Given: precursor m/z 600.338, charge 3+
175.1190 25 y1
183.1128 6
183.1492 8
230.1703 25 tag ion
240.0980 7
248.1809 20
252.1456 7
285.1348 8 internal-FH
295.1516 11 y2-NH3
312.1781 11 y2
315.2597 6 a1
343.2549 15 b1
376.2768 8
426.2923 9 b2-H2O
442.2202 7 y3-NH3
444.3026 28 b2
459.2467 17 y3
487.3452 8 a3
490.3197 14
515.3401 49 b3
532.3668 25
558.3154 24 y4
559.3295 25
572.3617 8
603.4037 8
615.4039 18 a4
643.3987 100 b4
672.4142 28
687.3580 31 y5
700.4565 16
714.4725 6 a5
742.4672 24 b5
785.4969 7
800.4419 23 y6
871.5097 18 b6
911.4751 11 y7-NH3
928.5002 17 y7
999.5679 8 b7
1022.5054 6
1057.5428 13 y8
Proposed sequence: [TMT6plex]-LTAQVEQLEVFHR
Confidence: almost certain, 99%
Modifications: a TMT 6/10/11-plex tag on the N-terminus
Formula: C78[13C]4H132N21[15N]O23
Monoisotopic mass: 1797.9940 Da
Matched intensity: 73%
Protein match: Nuclear mitotic apparatus protein 1 (Numa1, F1LW91)
Residues: 1527-1539
Neutral mass: 1797.992 Da

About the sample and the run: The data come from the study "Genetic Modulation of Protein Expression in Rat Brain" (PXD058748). The sample is from Rattus norvegicus. Sample conditions: material: whole brain. For digestion, trypsin was used. The spectra come from Orbitrap Fusion, and fragmentation was by HCD.